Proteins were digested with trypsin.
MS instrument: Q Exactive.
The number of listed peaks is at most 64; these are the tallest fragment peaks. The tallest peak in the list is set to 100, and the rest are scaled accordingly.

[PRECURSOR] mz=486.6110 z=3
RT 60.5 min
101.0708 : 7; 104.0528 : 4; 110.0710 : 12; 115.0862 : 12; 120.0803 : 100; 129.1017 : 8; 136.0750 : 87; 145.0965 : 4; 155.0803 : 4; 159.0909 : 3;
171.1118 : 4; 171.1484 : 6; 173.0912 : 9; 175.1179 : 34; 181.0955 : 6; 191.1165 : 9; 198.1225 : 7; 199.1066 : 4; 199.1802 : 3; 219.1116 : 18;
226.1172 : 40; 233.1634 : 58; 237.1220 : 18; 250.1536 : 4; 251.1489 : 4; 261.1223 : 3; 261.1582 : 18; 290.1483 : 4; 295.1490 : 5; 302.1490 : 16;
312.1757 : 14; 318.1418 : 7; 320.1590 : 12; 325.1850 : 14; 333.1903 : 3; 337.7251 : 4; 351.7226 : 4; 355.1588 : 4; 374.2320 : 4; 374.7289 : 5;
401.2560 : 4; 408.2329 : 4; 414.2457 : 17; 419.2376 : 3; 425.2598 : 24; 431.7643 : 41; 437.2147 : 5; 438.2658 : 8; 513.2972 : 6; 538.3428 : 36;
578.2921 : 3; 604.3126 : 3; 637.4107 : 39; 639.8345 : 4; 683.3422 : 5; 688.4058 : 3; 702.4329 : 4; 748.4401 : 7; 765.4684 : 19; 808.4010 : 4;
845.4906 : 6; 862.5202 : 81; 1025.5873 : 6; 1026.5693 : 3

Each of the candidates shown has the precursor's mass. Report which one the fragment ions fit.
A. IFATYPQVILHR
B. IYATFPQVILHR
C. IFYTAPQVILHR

IFATYPQVILHR, choice A. The matched b and y ions number 11 for A, 8 for B and 9 for C.

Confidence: confident, 99%
Labelled peaks:
- 101.0708: Q immonium
- 110.0710: H immonium
- 120.0803: F immonium
- 136.0750: Y immonium
- 145.0965: AT-CO internal
- 155.0803: AT-H2O internal
- 173.0912: AT internal
- 175.1179: y1
- 191.1165: FA-CO internal
- 198.1225: PQ-CO internal
- 219.1116: FA internal
- 226.1172: PQ internal
- 233.1634: a2
- 251.1489: LH internal
- 261.1223: YP internal
- 261.1582: b2
- 295.1490: y2-NH3
- 302.1490: FAT-H2O internal
- 312.1757: y2
- 320.1590: FAT internal
- 325.1850: PQV internal
- 374.7289: y6-NH3^2
- 408.2329: y3-NH3
- 425.2598: y3
- 431.7643: y7^2
- 438.2658: PQVI internal
- 513.2972: y8^2
- 538.3428: y4
- 578.2921: b5-H2O
- 637.4107: y5
- 688.4058: PQVILH internal
- 748.4401: y6-NH3
- 765.4684: y6
- 845.4906: y7-NH3
- 862.5202: y7
- 1025.5873: y8